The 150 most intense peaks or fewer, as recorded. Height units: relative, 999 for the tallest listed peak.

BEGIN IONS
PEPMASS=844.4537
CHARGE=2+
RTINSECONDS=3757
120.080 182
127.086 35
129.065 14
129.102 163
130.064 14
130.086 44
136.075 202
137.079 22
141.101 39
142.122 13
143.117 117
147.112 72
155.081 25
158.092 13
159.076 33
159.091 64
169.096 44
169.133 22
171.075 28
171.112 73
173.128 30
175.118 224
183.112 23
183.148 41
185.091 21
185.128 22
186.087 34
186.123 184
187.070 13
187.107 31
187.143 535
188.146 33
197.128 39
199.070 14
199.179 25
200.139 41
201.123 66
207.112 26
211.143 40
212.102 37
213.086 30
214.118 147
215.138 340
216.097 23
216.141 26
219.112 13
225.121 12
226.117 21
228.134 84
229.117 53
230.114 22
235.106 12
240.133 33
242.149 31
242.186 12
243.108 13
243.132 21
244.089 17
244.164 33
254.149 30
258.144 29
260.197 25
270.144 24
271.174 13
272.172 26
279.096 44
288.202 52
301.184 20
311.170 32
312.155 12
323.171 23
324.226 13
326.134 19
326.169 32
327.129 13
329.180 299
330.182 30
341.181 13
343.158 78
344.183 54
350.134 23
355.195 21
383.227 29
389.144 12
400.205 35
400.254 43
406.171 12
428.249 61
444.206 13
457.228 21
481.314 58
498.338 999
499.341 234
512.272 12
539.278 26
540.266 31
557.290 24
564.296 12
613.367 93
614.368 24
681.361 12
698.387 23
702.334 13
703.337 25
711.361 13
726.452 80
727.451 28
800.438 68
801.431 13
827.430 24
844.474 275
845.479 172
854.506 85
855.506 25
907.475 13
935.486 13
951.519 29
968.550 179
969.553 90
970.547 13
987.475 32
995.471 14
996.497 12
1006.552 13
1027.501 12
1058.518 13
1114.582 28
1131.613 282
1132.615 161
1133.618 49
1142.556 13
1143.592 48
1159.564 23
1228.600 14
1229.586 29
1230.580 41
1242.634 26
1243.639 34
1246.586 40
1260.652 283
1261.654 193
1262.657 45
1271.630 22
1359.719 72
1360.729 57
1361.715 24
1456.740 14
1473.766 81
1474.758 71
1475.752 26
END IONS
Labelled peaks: 175.118 y1 +R, 288.202 y2 +L, 498.338 y4 +PL, 613.367 y5 +D, 726.452 y6 +L, 854.506 y7 +Q, 968.550 y8 +N, 1131.613 y9 +Y, 1260.652 y10 +E, 1359.719 y11 +V, 1473.766 y12 +N, 215.138 b2 +TL, 329.180 b3 +N, 428.249 b4 +V, 557.290 b5 +E, 158.092 y1-NH3, 271.174 y2-NH3, 481.314 y4-NH3, 951.519 y8-NH3, 1114.582 y9-NH3, 1242.634 y10-H2O, 1456.740 y12-NH3, 197.128 b2-H2O, 311.170 b3-H2O, 312.155 b3-NH3, 539.278 b5-H2O, 540.266 b5-NH3, 1058.518 b9-NH3, 187.143 a2, 301.184 a3, 400.254 a4, 183.148 int(PL-CO), 185.091 int(DP-CO), 186.123 int(NV-CO), 200.139 int(LN-CO), 201.123 int(VE-CO), 211.143 int(PL), 213.086 int(DP), 214.118 int(NV), 228.134 int(LN), 229.117 int(VE), 242.149 int(QL), 243.108 int(NQ), 324.226 int(PLL), 326.169 int(LDP), 343.158 int(NVE), 406.171 int(YNQ), 136.075 immonium Y, 137.079 immonium Y isotope, 188.146 a2 isotope, 216.141 b2 isotope, 330.182 b3 isotope, 499.341 y4 isotope, 614.368 y5 isotope, 727.451 y6 isotope, 855.506 y7 isotope, 969.553 y8 isotope, 1132.615 y9 isotope, 1133.618 y9 2nd isotope, 1243.639 y10-H2O isotope, 1261.654 y10 isotope, 1262.657 y10 2nd isotope, 1360.729 y11 isotope, 1474.758 y12 isotope, 1475.752 y12 2nd isotope
Candidates, best first: {"TLNVEYNQLDPLLR": "99%"}
PTMs: none; Calculated monoisotopic mass: 1686.8941 Da; Mass error: -0.7 ppm; Share of listed intensity explained: 68%; Cleavages seen: 11 of 13; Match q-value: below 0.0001; Species: Phaeodactylum tricornutum

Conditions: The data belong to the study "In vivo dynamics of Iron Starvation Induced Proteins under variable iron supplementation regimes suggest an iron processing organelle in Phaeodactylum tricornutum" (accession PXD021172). This one is from Phaeodactylum tricornutum. Sample conditions: material: cells. The protease used was trypsin. Analysis was carried out on Q Exactive Plus.